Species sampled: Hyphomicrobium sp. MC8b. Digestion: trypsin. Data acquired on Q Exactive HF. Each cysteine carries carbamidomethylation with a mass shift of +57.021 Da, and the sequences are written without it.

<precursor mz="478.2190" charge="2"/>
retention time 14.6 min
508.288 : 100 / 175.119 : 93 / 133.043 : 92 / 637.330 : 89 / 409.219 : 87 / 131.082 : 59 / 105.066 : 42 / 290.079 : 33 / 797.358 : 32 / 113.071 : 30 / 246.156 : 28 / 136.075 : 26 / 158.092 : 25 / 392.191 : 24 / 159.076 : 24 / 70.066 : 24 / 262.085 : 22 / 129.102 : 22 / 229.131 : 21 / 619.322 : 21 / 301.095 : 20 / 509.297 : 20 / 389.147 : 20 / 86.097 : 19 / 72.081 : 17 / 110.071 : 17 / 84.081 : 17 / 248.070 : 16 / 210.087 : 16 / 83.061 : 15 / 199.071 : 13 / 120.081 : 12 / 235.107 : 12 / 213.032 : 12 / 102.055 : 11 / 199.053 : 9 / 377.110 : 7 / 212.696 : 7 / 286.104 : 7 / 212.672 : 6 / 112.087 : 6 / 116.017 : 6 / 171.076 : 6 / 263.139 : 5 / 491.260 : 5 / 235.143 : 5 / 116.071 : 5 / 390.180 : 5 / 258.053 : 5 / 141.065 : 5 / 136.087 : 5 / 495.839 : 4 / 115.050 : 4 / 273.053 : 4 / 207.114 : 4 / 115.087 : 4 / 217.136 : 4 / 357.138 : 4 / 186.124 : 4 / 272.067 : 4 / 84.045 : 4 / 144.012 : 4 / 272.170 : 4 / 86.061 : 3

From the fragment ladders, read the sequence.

With a charge of 2+, the precursor at m/z 478.2190 amounts to 954.423 Da as a neutral molecule.

y series read C-terminus first; origin at water plus a proton (19.018):
y1 175.119: +156.101 = R
y2 246.156: +71.037 = A
y3 409.219: +163.063 = Y
y4 508.288: +99.069 = V
y5 637.330: +129.042 = E
y6 797.358: +160.028 = C(+57.02)
From the last y ion up to MH+: 158.07 = tentatively A + S, or G + T, order unknown

The steps fix <gap 158.07>CEVYAR, where a mass stands for residues that they leave open.

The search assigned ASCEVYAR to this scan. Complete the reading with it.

158.07: AS, 158.069 by calculation
The whole peptide comes to 954.423 Da, against 954.423 measured.

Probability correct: 99%
Ion assignments:
508.288,y4
175.119,y1
133.043,imm(C(cam))
637.330,y5
409.219,y3
131.082,a2
290.079,int(CE)
797.358,y6
246.156,y2
136.075,imm(Y)
158.092,y1-NH3
392.191,y3-NH3
159.076,b2
262.085,int(CE-CO)
229.131,y2-NH3
619.322,y5-H2O
301.095,b3-H2O
389.147,int(CEV)
72.081,imm(V)
248.070,int(SC)
235.107,int(YA)
102.055,imm(E)
377.110,int(SCE)
112.087,imm(R-NH3)
263.139,int(VY)
491.260,y4-NH3
235.143,int(VY-CO)
390.180,y6-H2O++
141.065,b2-H2O
207.114,int(YA-CO)
272.067,int(CE-H2O)
84.045,imm(E-H2O)